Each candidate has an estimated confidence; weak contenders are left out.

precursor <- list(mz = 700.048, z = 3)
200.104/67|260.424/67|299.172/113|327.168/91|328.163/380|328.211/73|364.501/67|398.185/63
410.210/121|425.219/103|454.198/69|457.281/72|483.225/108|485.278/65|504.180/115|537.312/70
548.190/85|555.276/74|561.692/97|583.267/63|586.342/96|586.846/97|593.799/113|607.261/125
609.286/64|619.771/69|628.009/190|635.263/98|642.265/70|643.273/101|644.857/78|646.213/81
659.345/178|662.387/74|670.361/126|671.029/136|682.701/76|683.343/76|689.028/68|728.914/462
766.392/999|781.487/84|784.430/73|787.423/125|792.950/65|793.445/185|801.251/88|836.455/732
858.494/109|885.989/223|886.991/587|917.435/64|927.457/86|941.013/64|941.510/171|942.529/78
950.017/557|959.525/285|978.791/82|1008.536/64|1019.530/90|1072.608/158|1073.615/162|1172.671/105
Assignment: AQQVSQGLDVLTAKVENAAR
Probability correct: 99%
Mods: none
Chemical formula: C88H152N28O31
Calculated monoisotopic mass: 2097.1178 Da
Intensity explained: 44%
Cleavages seen: 10 of 19
Measured neutral mass: 2097.122 Da
Order taken from the database: A1-Q2, G7-D9, A13-K14, V15-R20
Matched peaks:
200.104/67 (b2)|260.424/67 (n/a)|299.172/113 (int QGL)|327.168/91 (n/a)|328.163/380 (b3)|328.211/73 (n/a)|364.501/67 (n/a)|398.185/63 (n/a)
410.210/121 (b4-NH3)|425.219/103 (n/a)|454.198/69 (n/a)|457.281/72 (n/a)|483.225/108 (n/a)|485.278/65 (n/a)|504.180/115 (n/a)|537.312/70 (n/a)
548.190/85 (n/a)|555.276/74 (n/a)|561.692/97 (n/a)|583.267/63 (n/a)|586.342/96 (y11++)|586.846/97 (y11++ M+1)|593.799/113 (n/a)|607.261/125 (n/a)
609.286/64 (n/a)|619.771/69 (n/a)|628.009/190 (n/a)|635.263/98 (n/a)|642.265/70 (n/a)|643.273/101 (n/a)|644.857/78 (n/a)|646.213/81 (n/a)
659.345/178 (y6)|662.387/74 (n/a)|670.361/126 (n/a)|671.029/136 (n/a)|682.701/76 (n/a)|683.343/76 (n/a)|689.028/68 (n/a)|728.914/462 (y14++)
766.392/999 (n/a)|781.487/84 (n/a)|784.430/73 (y15-NH3++)|787.423/125 (n/a)|792.950/65 (y15++)|793.445/185 (n/a)|801.251/88 (n/a)|836.455/732 (y16++)
858.494/109 (y8)|885.989/223 (y17++)|886.991/587 (n/a)|917.435/64 (n/a)|927.457/86 (b9)|941.013/64 (y18-H2O++)|941.510/171 (y9-H2O)|942.529/78 (n/a)
950.017/557 (y18++)|959.525/285 (y9)|978.791/82 (n/a)|1008.536/64 (n/a)|1019.530/90 (n/a)|1072.608/158 (y10)|1073.615/162 (y10 M+1)|1172.671/105 (n/a)

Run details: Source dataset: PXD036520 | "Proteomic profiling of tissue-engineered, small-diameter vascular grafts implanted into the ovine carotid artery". Origin (species): Ovis aries. The digest was prepared with trypsin. Spectra were acquired on timsTOF Pro.